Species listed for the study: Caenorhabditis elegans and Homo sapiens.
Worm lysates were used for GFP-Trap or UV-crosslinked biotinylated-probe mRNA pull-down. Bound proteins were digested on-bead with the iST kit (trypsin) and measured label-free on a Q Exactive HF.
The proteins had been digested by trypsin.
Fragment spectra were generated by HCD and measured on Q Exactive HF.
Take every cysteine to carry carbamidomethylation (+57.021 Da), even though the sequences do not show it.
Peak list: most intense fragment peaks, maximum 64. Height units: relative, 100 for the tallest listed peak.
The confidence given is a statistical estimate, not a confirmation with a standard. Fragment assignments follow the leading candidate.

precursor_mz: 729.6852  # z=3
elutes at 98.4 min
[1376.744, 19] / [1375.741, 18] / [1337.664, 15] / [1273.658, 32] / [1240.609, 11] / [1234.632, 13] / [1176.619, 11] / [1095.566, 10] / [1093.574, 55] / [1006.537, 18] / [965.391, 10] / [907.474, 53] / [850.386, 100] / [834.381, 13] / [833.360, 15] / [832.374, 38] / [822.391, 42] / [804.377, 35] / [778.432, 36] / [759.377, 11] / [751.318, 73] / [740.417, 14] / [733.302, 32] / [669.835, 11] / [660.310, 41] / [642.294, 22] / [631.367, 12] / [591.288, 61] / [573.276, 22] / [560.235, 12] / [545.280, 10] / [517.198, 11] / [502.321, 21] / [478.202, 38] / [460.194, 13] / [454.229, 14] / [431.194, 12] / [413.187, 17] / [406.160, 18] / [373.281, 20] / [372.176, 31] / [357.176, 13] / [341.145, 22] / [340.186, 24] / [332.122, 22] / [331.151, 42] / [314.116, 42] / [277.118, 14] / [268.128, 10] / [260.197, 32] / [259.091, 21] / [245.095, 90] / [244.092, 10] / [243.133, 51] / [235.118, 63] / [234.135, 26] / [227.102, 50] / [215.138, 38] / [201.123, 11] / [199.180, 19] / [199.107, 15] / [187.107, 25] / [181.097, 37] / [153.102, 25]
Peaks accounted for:
y2+ +LK: 260.197
y3+ +L: 373.281
y4+ +E: 502.321
y5+ +E: 631.367
y6+ +F: 778.432
y7+ +E: 907.474
y8+ +V: 1006.537
y9+ +S: 1093.574
y10+ +M(ox): 1240.609
y11+ +P: 1337.664
b2+ +HP: 235.118
b4+ +NE: 478.202
b5+ +I: 591.288
b6+ +C: 751.318
b7+ +V: 850.386
y10-CH4SO+: 1176.619
y11-CH4SO+: 1273.658
b3-H2O+: 331.151
b4-H2O+: 460.194
b5-H2O+: 573.276
b6-H2O+: 733.302
b7-H2O+: 832.374
b7-NH3+: 833.360
a7+: 822.391
int(SV): 187.107
int(EI-CO): 215.138
int(EI): 243.133
int(NE): 244.092
int(PM(ox)): 245.095
int(EE): 259.091
int(EF): 277.118
int(PNE): 341.145
int(NEI): 357.176
int(EEL): 372.176
int(EFE): 406.160
int(VPM(ox)S): 431.194
int(PNEI): 454.229
int(PM(ox)SVE): 560.235
Rank 1: HPNEICVPM(ox)SVEFEELLK
Reliability: 0.99
Close rivals: nothing close
Elemental formula: C96H151N23O31S2
Calculated mass: 2186.0388 Da
Cleavages seen: 14 of 17
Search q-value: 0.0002
From protein: Splicing factor 3A subunit 3 (SF3A3, Q12874)
Position in protein: 98-115